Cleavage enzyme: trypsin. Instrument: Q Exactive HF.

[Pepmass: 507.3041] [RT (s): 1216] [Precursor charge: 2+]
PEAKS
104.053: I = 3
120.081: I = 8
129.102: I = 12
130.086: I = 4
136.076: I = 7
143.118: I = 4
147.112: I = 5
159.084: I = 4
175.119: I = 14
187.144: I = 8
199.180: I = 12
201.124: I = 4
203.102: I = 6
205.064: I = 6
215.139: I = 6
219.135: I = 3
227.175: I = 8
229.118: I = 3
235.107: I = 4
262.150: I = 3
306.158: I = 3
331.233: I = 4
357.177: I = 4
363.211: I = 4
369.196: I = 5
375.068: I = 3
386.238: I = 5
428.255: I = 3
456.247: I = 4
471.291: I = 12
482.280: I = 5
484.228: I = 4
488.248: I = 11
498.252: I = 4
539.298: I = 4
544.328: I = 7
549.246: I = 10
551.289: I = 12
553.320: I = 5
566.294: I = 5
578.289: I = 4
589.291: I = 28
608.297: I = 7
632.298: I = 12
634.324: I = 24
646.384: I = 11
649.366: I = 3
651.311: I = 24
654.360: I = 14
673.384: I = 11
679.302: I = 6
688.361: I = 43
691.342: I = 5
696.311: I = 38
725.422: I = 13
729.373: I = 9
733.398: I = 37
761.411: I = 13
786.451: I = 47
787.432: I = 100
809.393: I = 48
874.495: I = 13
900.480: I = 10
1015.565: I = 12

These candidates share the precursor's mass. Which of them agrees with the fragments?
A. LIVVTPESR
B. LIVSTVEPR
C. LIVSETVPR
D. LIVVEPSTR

Selected: A, LIVVTPESR.

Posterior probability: 99%
Assignments: {"y1": 175.119, "a2": 199.180, "b2": 227.175, "y2": 262.150, "y4": 488.248, "y5": 589.291, "y6": 688.361, "y7": 787.432}